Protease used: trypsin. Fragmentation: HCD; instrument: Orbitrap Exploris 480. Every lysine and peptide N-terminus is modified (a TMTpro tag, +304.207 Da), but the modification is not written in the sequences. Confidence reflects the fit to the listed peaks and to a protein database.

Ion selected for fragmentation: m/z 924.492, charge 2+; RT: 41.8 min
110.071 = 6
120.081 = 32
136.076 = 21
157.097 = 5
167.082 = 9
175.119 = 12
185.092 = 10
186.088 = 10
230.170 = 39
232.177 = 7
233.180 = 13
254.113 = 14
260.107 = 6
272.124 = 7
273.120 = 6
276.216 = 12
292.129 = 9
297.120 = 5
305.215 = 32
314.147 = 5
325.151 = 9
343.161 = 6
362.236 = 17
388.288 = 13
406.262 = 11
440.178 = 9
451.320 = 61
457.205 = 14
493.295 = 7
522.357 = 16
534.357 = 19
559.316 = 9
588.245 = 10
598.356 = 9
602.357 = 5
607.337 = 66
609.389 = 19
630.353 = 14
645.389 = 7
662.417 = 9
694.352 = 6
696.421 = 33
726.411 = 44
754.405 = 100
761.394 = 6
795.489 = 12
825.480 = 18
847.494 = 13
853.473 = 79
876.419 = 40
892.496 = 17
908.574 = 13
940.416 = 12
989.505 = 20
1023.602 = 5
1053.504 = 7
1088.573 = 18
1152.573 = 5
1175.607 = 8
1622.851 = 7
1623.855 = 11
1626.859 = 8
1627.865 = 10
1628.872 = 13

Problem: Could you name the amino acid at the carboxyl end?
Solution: K, lysine.

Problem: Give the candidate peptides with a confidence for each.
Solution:
1. GM(ox)GGAMDLVSSAK - 90%
2. GMGGAM(ox)DLVSSAK - 10%
The peaks do not settle the modification site.

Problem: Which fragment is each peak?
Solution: 451.320: y1, 876.419: b7-CH4SO, 696.421: y4, 305.215: cleaved tag, 989.505: b8-CH4SO, 609.389: y3, 1088.573: b9-CH4SO, 362.236: b1, 892.496: prec-CH4SO++, 522.357: y2, 630.353: b5-CH4SO, 908.574: y6, 940.416: b7, 795.489: y5, 559.316: b4-CH4SO, 1175.607: b10-CH4SO, 1053.504: b8, 761.394: b6-CH4SO, 694.352: b5, 1023.602: y7, 1152.573: b9

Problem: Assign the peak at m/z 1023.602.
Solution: The ion observed at m/z 1023.602 is y7. It represents the last 7 residues (DLVSSAK), charge 1+.

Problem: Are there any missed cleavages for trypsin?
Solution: None present.

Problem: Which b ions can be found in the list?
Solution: b1, b5, b7, b8 and b9.